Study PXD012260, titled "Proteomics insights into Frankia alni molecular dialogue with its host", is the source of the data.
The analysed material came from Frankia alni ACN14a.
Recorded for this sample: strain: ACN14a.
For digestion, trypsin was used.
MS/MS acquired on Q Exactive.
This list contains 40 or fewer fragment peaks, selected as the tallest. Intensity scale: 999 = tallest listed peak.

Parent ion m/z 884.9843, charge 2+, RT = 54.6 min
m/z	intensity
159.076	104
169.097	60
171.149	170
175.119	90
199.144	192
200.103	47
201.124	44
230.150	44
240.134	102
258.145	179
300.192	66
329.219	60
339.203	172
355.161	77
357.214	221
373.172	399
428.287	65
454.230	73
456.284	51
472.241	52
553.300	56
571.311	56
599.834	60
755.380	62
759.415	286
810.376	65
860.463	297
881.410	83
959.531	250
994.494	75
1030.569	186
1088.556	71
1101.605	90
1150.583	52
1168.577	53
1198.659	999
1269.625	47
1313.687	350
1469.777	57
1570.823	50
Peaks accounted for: y11 1198.659, internal TGVD 373.172, y12 1313.687, y7 860.463, y6 759.415, y8 959.531, b4 357.214, b2 199.144, y9 1030.569, internal VTG 258.145, b4-H2O 339.203, a2 171.149, internal TG 159.076, internal PAA 240.134, y1 175.119, y10 1101.605, internal DPAA 355.161, b3 300.192, a5 428.287, a4 329.219, y11++ 599.834, internal PA 169.097, y14 1469.777, b6 571.311, b6-H2O 553.300, b5 456.284, y15 1570.823, internal VT 201.124
What it could be:
1. VVTGVDPAAVTPLTWSR - 99%
Mods: none; Chemical formula: C80H129N21O24; Calculated monoisotopic mass: 1767.9519 Da; Error: +1.2 ppm; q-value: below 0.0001; Source protein: Phenylalanine--tRNA ligase beta subunit (pheT, Q0RFA4); Residues: 259-275; Protein's organism: Frankia alni; Neutral mass: 1767.954 Da; Order not shown by the fragments: P12-S16
Further peaks fit a co-eluting peptide: RIPYQVAMELALTGDQLSAVDAHR [z=3] - y7 755.380, b9 1088.556, y11 1168.577, y12 1269.625